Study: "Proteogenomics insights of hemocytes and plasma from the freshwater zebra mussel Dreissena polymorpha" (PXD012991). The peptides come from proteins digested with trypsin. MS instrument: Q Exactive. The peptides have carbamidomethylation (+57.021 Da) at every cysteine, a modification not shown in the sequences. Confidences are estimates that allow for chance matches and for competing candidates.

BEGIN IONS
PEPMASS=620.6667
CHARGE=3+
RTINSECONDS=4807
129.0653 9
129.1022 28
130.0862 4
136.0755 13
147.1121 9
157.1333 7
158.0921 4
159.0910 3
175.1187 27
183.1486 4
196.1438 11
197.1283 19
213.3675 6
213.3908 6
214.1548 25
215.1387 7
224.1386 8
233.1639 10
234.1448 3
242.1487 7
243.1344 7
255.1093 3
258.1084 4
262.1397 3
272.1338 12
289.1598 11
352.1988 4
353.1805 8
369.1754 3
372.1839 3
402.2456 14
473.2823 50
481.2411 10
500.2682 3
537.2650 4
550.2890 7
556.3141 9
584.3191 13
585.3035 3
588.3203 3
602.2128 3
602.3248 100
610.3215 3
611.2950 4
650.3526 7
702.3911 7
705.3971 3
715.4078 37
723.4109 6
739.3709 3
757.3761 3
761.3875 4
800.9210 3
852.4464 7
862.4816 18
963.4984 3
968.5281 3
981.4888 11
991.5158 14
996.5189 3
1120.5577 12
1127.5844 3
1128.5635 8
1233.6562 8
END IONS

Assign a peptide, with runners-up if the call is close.
QIQEKLEEFIEALNR
Confidence: 99%

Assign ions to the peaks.
y1-NH3+ (158.0921), y1+ (175.1187), a2+ (214.1548), LE-CO internal (215.1387), b2-H2O+ (224.1386), b2+ (242.1487), LE internal (243.1344), QE internal (258.1084), y2-NH3+ (272.1338), y2+ (289.1598), b3-H2O+ (352.1988), b3-NH3+ (353.1805), y3+ (402.2456), y4+ (473.2823), b4-H2O+ (481.2411), EKLE internal (500.2682), y5-H2O+ (584.3191), y5-NH3+ (585.3035), y5+ (602.3248), b5-NH3+ (610.3215), y6+ (715.4078), b6-NH3+ (723.4109), y13-H2O++ (800.9210), b7-NH3+ (852.4464), y7+ (862.4816), b8-NH3+ (981.4888), y8+ (991.5158), y9+ (1120.5577), b9-H2O+ (1127.5844), b9-NH3+ (1128.5635), y10+ (1233.6562)

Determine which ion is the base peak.
m/z 602.3248 is y5+: the last 5 residues (EALNR), charge 1+.

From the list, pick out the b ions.
b2.